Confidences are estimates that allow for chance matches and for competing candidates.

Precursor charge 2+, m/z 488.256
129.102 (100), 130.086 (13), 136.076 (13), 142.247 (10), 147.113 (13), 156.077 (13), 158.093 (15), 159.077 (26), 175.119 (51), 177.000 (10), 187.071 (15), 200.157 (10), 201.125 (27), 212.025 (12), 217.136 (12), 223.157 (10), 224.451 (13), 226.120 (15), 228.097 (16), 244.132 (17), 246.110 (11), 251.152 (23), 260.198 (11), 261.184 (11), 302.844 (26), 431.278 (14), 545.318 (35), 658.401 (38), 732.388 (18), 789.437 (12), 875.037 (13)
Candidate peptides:
#1 DAMLNQKR | confident
Formula: C39H70N14O13S
Matched intensity: 33%
Bond coverage: 5 of 7
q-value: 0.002
Specificity: one end was not made by the enzyme
Residues the ladder does not order: D1-A2, Q6-K7
Labelled peaks:
| m/z | ion |
|---|---|
| 158.093 | y1-NH3 |
| 159.077 | a2 |
| 175.119 | y1 |
| 187.071 | b2 |
| 431.278 | y3 |
| 545.318 | y4 |
| 658.401 | y5 |
| 789.437 | y6 |

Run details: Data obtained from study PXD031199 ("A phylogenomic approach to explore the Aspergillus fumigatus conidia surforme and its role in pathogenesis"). Recorded for this sample: material: conidial surface peptides (trypsin shaving); medium: potato dextrose agar. The digesting enzyme was trypsin. Acquired on Q Exactive HF.